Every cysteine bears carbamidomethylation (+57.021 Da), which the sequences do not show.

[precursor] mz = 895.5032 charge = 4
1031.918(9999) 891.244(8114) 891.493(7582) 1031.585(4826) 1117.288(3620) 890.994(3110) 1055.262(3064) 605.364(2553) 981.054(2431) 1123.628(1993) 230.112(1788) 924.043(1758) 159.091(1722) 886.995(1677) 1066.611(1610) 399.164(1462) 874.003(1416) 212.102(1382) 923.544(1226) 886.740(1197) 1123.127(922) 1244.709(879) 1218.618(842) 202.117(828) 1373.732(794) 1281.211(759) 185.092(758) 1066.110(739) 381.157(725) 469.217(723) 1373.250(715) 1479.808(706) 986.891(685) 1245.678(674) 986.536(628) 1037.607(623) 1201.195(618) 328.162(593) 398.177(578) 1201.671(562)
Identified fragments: 605.36 [y5], 874.00 [y15²⁺], 923.54 [y16²⁺], 981.05 [y17²⁺], 1037.61 [y18²⁺], 1066.11 [y19²⁺], 1123.13 [y20²⁺], 1031.59 [y28³⁺], 1055.26 [y29³⁺], 1117.29 [y30³⁺], 230.11 [b2], 212.10 [b2-H2O], 398.18 [b3-H2O], 399.16 [b3-NH3], 469.22 [b4-H2O], 1218.62 [b11-NH3], 202.12 [a2], 890.99 [precursor-H2O⁴⁺], 891.24 [precursor-NH3⁴⁺], 328.16 [int. GVNG], 159.09 [imm W], 891.49 [precursor-NH3⁴⁺ 13C], 924.04 [y16²⁺ 13C], 1031.92 [y28³⁺ 13C], 1066.61 [y19²⁺ 13C], 1123.63 [y20²⁺ 13C]
ID: QTWAPERPLVGVNGLDVTSLRPFDLVIPFTIK
Assignment confidence: probable
Modified residues: none | Intensity explained: 85% | Protein match: Filamin-A (FLNA, P21333) | Species: Homo sapiens | Residues the ladder does not order: Q1-T2, P5-V12, T18-I27, P28-K32

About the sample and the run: Source organism: Homo sapiens. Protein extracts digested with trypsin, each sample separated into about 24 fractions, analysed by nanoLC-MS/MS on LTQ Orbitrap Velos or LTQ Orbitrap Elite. Fragmented by HCD.